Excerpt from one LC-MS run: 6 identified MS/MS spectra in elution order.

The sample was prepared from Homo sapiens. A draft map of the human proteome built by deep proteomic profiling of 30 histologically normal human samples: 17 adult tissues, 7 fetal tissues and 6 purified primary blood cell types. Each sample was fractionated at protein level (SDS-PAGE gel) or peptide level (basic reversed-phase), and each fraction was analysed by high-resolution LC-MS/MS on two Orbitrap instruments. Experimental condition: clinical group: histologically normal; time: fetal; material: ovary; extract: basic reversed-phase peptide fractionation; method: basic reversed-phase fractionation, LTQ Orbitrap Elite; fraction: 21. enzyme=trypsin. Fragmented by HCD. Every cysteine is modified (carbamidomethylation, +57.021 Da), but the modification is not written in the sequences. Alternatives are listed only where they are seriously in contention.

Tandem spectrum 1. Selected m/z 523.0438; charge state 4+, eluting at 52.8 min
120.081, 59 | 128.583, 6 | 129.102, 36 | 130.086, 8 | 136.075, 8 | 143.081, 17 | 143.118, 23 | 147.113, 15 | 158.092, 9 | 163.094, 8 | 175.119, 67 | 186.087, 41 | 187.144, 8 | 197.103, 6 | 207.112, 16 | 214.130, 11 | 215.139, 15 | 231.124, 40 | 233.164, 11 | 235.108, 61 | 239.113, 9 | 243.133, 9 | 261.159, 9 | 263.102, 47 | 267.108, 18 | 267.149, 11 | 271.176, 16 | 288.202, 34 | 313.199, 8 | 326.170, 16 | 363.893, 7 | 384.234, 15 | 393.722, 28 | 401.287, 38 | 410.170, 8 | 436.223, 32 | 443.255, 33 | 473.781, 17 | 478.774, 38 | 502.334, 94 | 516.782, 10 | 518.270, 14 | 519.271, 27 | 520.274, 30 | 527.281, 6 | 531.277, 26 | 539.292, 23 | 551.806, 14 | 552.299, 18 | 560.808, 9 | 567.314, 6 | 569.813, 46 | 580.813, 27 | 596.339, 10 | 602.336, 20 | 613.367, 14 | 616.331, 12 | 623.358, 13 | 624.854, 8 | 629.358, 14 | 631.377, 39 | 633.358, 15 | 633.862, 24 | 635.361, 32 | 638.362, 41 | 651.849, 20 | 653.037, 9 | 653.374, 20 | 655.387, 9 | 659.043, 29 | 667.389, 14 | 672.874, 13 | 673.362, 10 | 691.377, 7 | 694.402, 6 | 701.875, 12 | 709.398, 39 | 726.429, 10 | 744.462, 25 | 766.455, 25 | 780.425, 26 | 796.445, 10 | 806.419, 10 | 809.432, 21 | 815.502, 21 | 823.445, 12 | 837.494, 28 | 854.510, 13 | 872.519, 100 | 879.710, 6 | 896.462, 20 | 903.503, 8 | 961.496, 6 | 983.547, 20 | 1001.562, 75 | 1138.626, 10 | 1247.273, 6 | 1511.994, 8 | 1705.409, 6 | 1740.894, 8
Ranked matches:
1. (+43.01)-AAVGRPLDKHEGALETLLR, 99%
Monoisotopic mass: 2088.1440 Da | Precursor neutral mass: 2088.146 Da
Peak assignments:
| m/z | ion |
|---|---|
| 158.092 | a2 |
| 175.119 | y1 |
| 186.087 | b2 |
| 267.149 | b3-H2O |
| 271.176 | y2-NH3 |
| 288.202 | y2 |
| 313.199 | VGR internal |
| 326.170 | PLD internal |
| 384.234 | AVGR internal |
| 401.287 | y3 |
| 502.334 | y4 |
| 560.808 | y10-H2O^2 |
| 569.813 | y10^2 |
| 602.336 | y16^3 |
| 613.367 | y5-H2O |
| 624.854 | y11-H2O^2 |
| 631.377 | y5 |
| 633.862 | y11^2 |
| 635.361 | y17^3 |
| 659.043 | y18^3 |
| 691.377 | y12^2 |
| 744.462 | y6 |
| 796.445 | y14^2 |
| 806.419 | b8-NH3 |
| 815.502 | y7 |
| 823.445 | b8 |
| 854.510 | y8-H2O |
| 872.519 | y8 |
| 983.547 | y9-H2O |
| 1001.562 | y9 |
| 1138.626 | y10 |

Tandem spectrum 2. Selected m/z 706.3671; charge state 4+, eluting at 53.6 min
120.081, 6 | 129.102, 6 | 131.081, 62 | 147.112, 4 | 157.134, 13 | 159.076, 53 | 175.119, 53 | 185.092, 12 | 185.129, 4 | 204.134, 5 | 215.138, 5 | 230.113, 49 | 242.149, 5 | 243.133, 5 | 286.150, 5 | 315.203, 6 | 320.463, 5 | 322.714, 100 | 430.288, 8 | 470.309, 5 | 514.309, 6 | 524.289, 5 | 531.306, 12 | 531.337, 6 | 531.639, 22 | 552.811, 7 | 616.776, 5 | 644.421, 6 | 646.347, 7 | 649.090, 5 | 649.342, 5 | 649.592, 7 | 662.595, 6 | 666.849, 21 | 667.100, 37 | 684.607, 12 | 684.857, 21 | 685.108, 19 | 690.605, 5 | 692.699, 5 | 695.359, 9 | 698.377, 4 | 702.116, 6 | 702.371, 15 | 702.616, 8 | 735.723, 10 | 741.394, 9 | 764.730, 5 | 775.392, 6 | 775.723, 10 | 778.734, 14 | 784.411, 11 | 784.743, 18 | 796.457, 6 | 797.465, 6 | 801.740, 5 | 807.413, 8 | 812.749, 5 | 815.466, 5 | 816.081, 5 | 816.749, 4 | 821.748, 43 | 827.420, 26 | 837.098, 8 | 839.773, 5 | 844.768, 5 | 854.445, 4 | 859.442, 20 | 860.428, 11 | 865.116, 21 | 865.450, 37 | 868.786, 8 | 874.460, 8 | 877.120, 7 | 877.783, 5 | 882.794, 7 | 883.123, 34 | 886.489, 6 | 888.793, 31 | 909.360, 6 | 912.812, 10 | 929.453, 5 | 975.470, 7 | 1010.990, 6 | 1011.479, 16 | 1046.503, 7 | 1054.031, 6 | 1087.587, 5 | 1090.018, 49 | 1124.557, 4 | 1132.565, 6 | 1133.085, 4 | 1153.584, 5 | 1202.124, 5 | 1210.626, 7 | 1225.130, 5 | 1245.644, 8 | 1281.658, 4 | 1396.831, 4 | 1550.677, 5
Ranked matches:
1. SAAIEEERESEFALRPTFDLTVRR, 99%
Monoisotopic mass: 2821.4359 Da | Precursor neutral mass: 2821.439 Da
Peak assignments:
| m/z | ion |
|---|---|
| 120.081 | Imm-F |
| 131.081 | a2 |
| 157.134 | AI-CO internal |
| 159.076 | b2 |
| 175.119 | y1 |
| 185.129 | AI internal |
| 215.138 | LT internal |
| 230.113 | b3 |
| 243.133 | IE internal |
| 286.150 | ER internal |
| 322.714 | y5^2 |
| 430.288 | y3 |
| 470.309 | LTVR internal |
| 514.309 | y4-NH3 |
| 531.306 | y13^3 |
| 531.337 | y4 |
| 531.639 | y13^3 isotope |
| 552.811 | y9^2 |
| 644.421 | y5 |
| 646.347 | y16^3 |
| 649.090 | y21^4 |
| 649.342 | y21^4 isotope |
| 649.592 | y21^4 2nd isotope |
| 666.849 | y22^4 |
| 667.100 | y22^4 isotope |
| 684.607 | y23^4 |
| 684.857 | y23^4 isotope |
| 685.108 | y23^4 2nd isotope |
| 698.377 | y17^3 |
| 702.116 | precursor-NH3^4 |
| 702.371 | precursor-NH3^4 isotope |
| 741.394 | y18^3 |
| 784.411 | y19^3 |
| 784.743 | y19^3 isotope |
| 796.457 | y13^2 |
| 827.420 | y20^3 |
| 865.116 | y21^3 |
| 865.450 | y21^3 isotope |
| 888.793 | y22^3 |
| 1087.587 | y9-NH3 |
| 1090.018 | b19^2 |

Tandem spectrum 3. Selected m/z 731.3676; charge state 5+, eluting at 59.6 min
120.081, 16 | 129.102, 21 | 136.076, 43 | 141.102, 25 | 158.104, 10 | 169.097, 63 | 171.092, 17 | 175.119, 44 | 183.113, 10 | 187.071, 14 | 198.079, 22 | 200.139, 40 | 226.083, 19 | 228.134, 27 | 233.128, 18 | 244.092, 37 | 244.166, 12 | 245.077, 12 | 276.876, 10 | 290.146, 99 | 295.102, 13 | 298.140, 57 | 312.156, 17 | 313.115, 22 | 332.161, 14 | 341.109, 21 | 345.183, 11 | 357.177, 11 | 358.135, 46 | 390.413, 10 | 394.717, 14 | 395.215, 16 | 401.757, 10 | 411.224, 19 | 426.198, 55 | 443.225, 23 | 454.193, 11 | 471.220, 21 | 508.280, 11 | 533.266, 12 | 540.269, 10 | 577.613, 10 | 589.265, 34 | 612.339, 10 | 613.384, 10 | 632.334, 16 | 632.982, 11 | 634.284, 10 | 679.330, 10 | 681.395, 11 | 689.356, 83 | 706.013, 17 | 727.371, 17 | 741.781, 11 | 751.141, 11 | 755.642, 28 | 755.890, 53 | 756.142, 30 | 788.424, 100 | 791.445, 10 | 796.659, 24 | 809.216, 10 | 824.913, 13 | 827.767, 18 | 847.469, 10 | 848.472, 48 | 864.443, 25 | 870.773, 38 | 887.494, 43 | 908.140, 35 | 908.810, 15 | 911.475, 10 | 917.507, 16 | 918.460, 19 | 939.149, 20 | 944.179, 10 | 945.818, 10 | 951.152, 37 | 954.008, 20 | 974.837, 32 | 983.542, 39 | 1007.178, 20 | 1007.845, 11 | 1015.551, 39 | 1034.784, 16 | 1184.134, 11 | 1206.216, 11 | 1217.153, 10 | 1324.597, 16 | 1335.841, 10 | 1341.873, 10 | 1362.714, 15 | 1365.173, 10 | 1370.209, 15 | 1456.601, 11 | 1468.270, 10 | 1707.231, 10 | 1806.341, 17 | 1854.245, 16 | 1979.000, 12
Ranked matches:
1. GGENIYPAELEDFFHTHPKVQEVQVVGVKDDR, 99%
Monoisotopic mass: 3651.7958 Da | Precursor neutral mass: 3651.802 Da
Peak assignments:
| m/z | ion |
|---|---|
| 120.081 | Imm-F |
| 136.076 | Imm-Y |
| 175.119 | y1 |
| 226.083 | b3-H2O |
| 244.092 | b3 |
| 290.146 | y2 |
| 298.140 | PAE internal |
| 332.161 | YPA internal |
| 341.109 | b4-NH3 |
| 345.183 | y6^2 |
| 357.177 | ENI internal |
| 358.135 | b4 |
| 394.717 | y7^2 |
| 411.224 | PAEL internal |
| 443.225 | a5 |
| 454.193 | b5-NH3 |
| 471.220 | b5 |
| 508.280 | y9^2 |
| 533.266 | y4 |
| 540.269 | PAELE internal |
| 632.334 | y5 |
| 634.284 | b6 |
| 681.395 | PKVQEV internal |
| 689.356 | y6 |
| 788.424 | y7 |
| 848.472 | y15^2 |
| 887.494 | y8 |
| 908.140 | y23^3 |
| 951.152 | y24^3 |
| 974.837 | y25^3 |
| 1007.178 | y26^3 |
| 1015.551 | y9 |

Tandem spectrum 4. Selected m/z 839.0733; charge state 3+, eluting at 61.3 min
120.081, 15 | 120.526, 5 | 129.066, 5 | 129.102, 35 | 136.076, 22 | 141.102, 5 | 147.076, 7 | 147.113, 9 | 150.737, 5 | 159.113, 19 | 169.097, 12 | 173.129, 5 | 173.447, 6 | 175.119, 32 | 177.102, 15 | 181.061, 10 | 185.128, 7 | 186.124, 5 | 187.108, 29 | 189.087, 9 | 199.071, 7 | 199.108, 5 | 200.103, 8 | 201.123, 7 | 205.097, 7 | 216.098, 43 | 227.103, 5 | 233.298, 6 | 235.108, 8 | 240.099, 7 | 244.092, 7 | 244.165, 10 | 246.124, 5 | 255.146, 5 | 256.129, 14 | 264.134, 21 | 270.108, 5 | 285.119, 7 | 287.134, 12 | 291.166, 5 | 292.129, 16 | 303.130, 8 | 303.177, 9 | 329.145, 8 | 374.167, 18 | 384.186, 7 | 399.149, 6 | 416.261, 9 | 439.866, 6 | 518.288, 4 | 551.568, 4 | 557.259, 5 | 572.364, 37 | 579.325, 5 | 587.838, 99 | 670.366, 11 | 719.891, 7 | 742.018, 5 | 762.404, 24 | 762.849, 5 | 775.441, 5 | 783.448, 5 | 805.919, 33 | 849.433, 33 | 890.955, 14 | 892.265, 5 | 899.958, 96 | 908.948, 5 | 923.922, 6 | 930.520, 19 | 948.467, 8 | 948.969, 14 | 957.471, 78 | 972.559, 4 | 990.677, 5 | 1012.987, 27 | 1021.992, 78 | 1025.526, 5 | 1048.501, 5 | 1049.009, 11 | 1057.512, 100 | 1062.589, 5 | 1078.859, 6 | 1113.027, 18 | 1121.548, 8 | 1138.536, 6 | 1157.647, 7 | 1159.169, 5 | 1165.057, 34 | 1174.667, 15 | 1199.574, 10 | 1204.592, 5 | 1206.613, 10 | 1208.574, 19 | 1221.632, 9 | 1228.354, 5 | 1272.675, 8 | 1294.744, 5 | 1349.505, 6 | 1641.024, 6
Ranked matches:
1. VSSQAEDTSSSFDNLFIDRLQR, 99%
Monoisotopic mass: 2514.1987 Da | Precursor neutral mass: 2514.198 Da
Peak assignments:
| m/z | ion |
|---|---|
| 120.081 | Imm-F |
| 159.113 | a2 |
| 169.097 | b2-H2O |
| 175.119 | y1 |
| 187.108 | b2 |
| 189.087 | TS internal |
| 200.103 | QA internal |
| 216.098 | SQ internal |
| 235.108 | SF internal |
| 256.129 | b3-H2O |
| 285.119 | SSQ-H2O internal |
| 287.134 | SQA internal |
| 303.130 | SSQ internal |
| 303.177 | y2 |
| 329.145 | QAE internal |
| 374.167 | SSQA internal |
| 384.186 | b4-H2O |
| 416.261 | y3 |
| 572.364 | y4 |
| 579.325 | y9-NH3^2 |
| 587.838 | y9^2 |
| 670.366 | y5-NH3 |
| 762.404 | y12^2 |
| 783.448 | y6-NH3 |
| 805.919 | y13^2 |
| 849.433 | y14^2 |
| 890.955 | y15-H2O^2 |
| 899.958 | y15^2 |
| 930.520 | y7-NH3 |
| 948.467 | y16-H2O^2 |
| 948.969 | y16-H2O^2 isotope |
| 957.471 | y16^2 |
| 1012.987 | y17-H2O^2 |
| 1021.992 | y17^2 |
| 1048.501 | y18-H2O^2 |
| 1049.009 | y18-H2O^2 isotope |
| 1057.512 | y18^2 |
| 1113.027 | y19-NH3^2 |
| 1121.548 | y19^2 |
| 1157.647 | y9-NH3 |
| 1165.057 | y20^2 |
| 1174.667 | y9 |
| 1199.574 | y21-H2O^2 |
| 1208.574 | y21^2 |
| 1272.675 | y10-NH3 |

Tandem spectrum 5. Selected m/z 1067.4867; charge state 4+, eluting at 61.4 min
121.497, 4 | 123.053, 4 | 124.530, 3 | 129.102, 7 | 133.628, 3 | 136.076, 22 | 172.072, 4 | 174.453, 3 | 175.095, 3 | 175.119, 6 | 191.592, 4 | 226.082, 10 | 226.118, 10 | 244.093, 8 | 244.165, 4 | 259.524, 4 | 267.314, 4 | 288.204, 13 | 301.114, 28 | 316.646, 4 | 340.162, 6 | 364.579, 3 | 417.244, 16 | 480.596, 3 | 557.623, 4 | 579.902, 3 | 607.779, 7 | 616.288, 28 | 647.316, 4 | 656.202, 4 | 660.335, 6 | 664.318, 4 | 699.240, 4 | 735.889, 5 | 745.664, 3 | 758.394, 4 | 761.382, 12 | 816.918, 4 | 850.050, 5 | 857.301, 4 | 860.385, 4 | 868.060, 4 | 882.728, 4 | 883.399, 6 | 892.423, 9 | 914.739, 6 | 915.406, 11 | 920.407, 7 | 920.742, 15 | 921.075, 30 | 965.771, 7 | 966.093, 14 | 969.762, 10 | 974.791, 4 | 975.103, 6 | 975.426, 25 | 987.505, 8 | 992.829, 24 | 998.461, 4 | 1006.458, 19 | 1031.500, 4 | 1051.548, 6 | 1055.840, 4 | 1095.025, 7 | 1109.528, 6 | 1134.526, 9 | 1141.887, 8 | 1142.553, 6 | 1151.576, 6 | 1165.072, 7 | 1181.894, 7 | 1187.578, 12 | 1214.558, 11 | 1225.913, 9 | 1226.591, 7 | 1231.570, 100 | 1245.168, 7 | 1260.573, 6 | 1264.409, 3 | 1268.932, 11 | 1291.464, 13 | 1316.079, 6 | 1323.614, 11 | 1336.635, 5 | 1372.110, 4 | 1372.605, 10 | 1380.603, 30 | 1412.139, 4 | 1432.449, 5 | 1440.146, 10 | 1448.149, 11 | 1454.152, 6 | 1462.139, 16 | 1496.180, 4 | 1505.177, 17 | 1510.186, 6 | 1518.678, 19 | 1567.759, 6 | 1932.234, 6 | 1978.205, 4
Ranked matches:
1. (+42.01)-SNGYEDHMAEDCRGDIGRTNLIVNYLPQNMTQDELR, 90%
Monoisotopic mass: 4265.9165 Da | Precursor neutral mass: 4265.918 Da
Peak assignments:
| m/z | ion |
|---|---|
| 136.076 | Imm-Y |
| 172.072 | NG internal |
| 175.119 | y1 |
| 226.082 | b2-H2O |
| 226.118 | PQ internal |
| 244.093 | b2 |
| 288.204 | y2 |
| 301.114 | b3 |
| 340.162 | PQN internal |
| 417.244 | y3 |
| 607.779 | y10-NH3^2 |
| 616.288 | y10^2 |
| 660.335 | y5 |
| 664.318 | y11-NH3^2 |
| 761.382 | y6 |
| 882.728 | b23^3 |
| 892.423 | y7 |
| 920.742 | b24^3 |
| 921.075 | b24^3 isotope |
| 975.103 | b25^3 |
| 992.829 | y25^3 |
| 1006.458 | y8 |
| 1134.526 | y9 |
| 1214.558 | y10-NH3 |
| 1231.570 | y10 |
| 1291.464 | b11 |
| 1372.110 | b24-NH3^2 |
| 1372.605 | b24-NH3^2 isotope |
| 1380.603 | b24^2 |
| 1462.139 | b25^2 |
| 1510.186 | b26-NH3^2 |
| 1518.678 | b26^2 |

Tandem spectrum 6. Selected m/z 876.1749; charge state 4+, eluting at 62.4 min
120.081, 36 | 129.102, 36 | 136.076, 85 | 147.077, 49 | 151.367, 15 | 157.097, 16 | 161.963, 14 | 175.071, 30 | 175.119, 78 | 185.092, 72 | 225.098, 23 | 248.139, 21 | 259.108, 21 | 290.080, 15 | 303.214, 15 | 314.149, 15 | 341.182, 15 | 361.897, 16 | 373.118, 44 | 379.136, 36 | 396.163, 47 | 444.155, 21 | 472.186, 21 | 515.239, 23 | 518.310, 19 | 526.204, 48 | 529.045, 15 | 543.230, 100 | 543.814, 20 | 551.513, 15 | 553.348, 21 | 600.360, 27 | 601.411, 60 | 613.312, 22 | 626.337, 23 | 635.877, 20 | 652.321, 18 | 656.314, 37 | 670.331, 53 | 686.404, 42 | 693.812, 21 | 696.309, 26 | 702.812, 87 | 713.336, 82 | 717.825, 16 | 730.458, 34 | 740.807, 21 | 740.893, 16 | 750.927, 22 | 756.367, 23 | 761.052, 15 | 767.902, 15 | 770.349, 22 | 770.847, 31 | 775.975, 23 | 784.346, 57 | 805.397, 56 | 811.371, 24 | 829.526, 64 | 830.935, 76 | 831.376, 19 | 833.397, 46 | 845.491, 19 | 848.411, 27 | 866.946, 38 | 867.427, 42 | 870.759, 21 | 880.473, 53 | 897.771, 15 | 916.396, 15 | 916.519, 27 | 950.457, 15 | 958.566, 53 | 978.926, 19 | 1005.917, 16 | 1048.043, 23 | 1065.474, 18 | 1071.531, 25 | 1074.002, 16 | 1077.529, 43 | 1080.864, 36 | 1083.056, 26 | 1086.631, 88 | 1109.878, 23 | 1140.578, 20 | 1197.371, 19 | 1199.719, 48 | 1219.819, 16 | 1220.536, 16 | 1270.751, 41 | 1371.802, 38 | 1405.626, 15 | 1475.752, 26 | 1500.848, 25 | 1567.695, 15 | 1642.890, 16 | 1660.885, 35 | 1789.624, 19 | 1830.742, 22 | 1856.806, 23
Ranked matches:
1. SSPSFSSLHYQDAGNYVCETALQEVEGLKKR isolated at M+1, 90%
Monoisotopic mass: 3499.6678 Da | Precursor neutral mass: 3500.670 Da (M+1 peak)
Peak assignments:
| m/z | ion |
|---|---|
| 120.081 | Imm-F |
| 136.076 | Imm-Y |
| 147.077 | a2 |
| 175.071 | b2 |
| 175.119 | y1 |
| 303.214 | y2 |
| 543.814 | y9^2 |
| 600.360 | y10^2 |
| 601.411 | y5 |
| 635.877 | y11^2 |
| 686.404 | y12^2 |
| 730.458 | y6 |
| 750.927 | y13^2 |
| 829.526 | y7 |
| 830.935 | y14^2 |
| 880.473 | y15^2 |
| 958.566 | y8 |
| 1083.056 | y19^2 |
| 1086.631 | y9 |
| 1140.578 | y20^2 |
| 1199.719 | y10 |
| 1270.751 | y11 |
| 1371.802 | y12 |
| 1500.848 | y13 |
| 1642.890 | y14-H2O |
| 1660.885 | y14 |